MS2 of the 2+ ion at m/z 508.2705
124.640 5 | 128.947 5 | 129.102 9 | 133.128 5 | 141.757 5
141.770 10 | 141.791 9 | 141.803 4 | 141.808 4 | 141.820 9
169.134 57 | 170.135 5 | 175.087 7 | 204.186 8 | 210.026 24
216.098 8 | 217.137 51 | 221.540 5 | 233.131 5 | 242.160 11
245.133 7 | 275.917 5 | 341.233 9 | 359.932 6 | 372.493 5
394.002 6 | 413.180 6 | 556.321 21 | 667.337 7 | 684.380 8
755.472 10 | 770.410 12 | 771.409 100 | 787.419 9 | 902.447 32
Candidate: IMSQSQVSK(+8) [very high, 99%]
Mods: a heavy SILAC label on K9
Calculated monoisotopic mass: 1014.5259 Da
Precursor error: +0.5 ppm
Intensity explained: 50%
Bonds covered: 6 of 8
Source protein: Double-strand break repair protein MRE11 (MRE11, P49959)
Protein positions: 674-682
Taxon: Homo sapiens
Neutral mass: 1014.526 Da
Residues whose order the peaks leave open: S5-Q6, S8-K9
Peak annotations: 242.16 [y2], 341.23 [y3], 556.32 [y5], 684.38 [y6], 771.41 [y7], 902.45 [y8], 245.13 [b2], 217.14 [a2], 216.10 [internal SQ]

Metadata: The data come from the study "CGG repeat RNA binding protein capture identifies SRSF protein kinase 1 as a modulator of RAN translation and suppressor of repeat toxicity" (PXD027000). In terms of species, the sample is from Homo sapiens. Experimental condition: strain: HEK293T; material: cells; extract: FLAG pull-down of PP7-tagged RNA. For digestion, trypsin was used. Instrument used: Orbitrap Fusion. Fragmentation used: HCD.